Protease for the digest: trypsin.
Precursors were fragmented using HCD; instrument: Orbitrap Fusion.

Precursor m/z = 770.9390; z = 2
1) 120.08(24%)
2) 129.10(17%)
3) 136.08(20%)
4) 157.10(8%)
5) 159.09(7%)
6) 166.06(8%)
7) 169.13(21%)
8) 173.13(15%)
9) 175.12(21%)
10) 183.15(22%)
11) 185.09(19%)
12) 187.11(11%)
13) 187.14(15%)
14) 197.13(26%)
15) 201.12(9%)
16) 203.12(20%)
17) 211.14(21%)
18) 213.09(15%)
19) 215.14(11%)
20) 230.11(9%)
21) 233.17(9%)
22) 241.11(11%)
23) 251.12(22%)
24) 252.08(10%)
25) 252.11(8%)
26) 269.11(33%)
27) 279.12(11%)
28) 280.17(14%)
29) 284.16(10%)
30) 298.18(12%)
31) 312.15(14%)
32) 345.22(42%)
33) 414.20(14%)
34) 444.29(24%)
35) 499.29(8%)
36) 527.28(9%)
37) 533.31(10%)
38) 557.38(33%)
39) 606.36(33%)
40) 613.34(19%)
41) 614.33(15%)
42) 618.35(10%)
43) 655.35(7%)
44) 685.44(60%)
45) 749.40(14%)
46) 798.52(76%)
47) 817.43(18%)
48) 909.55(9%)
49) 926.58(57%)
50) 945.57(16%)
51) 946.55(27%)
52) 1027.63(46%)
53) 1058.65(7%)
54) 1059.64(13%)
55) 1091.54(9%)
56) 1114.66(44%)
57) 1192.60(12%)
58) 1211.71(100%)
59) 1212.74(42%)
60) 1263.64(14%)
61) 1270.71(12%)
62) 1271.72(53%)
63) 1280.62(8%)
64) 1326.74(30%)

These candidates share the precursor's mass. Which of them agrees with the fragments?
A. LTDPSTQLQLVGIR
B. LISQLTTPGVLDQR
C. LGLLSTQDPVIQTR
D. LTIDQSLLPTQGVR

Candidate A. Matched b and y ions stand at 13 for A, 2 for B, 1 for C and 3 for D.

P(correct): 99%
Annotated peaks: 129.10: internal VG-CO; 157.10: internal VG; 175.12: y1+; 185.09: internal PS; 187.14: a2+; 197.13: b2-H2O+; 213.09: internal DP; 215.14: b2+; 230.11: internal TQ; 312.15: b3-H2O+; 345.22: y3+; 414.20: internal PSTQ; 444.29: y4+; 527.28: internal PSTQL; 557.38: y5+; 606.36: y11++; 655.35: internal PSTQLQ; 685.44: y6+; 798.52: y7+; 909.55: y8-NH3+; 926.58: y8+; 1027.63: y9+; 1114.66: y10+; 1211.71: y11+; 1326.74: y12+